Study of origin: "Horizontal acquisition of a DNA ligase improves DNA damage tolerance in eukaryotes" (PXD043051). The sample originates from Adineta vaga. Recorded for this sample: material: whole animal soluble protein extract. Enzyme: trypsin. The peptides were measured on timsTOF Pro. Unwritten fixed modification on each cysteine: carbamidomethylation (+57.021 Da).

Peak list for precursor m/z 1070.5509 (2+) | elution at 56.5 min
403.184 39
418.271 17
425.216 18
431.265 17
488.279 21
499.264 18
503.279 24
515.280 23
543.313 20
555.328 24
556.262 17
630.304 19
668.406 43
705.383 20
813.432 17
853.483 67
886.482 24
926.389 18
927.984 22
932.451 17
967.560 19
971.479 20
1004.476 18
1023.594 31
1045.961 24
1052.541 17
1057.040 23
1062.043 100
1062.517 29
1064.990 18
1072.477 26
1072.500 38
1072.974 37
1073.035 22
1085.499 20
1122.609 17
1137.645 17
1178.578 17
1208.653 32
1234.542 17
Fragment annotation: y4 = 418.271 | y5 +H = 555.328 | y6 +L = 668.406 | y8 +NA = 853.483 | y10 +GL = 1023.594 | y11 +N = 1137.645 | y12 +A = 1208.653 | y14^2 +SN = 705.383 | b4 = 403.184 | b6 +IN = 630.304 | precursor-NH3^2 = 1062.043
Plausible peptides:
* SSIDINTSNANGLNALHLASK 0.99
Modified residues: none; Monoisotopic mass: 2139.0920 Da; Error: -2.2 ppm; Share of listed intensity explained: 40%; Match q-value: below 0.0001